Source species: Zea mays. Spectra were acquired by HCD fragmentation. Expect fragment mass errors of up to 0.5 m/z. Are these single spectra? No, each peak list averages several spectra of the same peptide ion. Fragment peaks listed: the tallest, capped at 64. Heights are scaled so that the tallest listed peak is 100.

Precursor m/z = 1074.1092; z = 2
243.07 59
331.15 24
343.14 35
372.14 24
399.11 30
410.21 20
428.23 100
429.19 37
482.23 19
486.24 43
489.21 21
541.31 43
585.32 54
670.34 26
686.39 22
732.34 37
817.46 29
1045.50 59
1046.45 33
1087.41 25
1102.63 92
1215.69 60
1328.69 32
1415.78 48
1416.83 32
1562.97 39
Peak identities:
b2 243.07
a3 343.14
y4-18 410.21
y4 428.23
y4 isotope 429.19
b4 486.24
y5 541.31
b5 585.32
b6 732.34
y7 817.46
y9 or b9 1045.50
y10 1102.63
y11 1215.69
y12 1328.69
y13 1415.78
y13 isotope 1416.83
y14 1562.97
Candidates: {"NKQDVFSLLGIDYIIAPLK": 0.98}
Modifications: none | Chemical formula: C101H163N23O28 | Share of listed intensity explained: 79% | Bond coverage: 10 of 18 | Residues the ladder does not order: N1-K2, Q3-D4, G10-D12, Y13-I14, A16-K19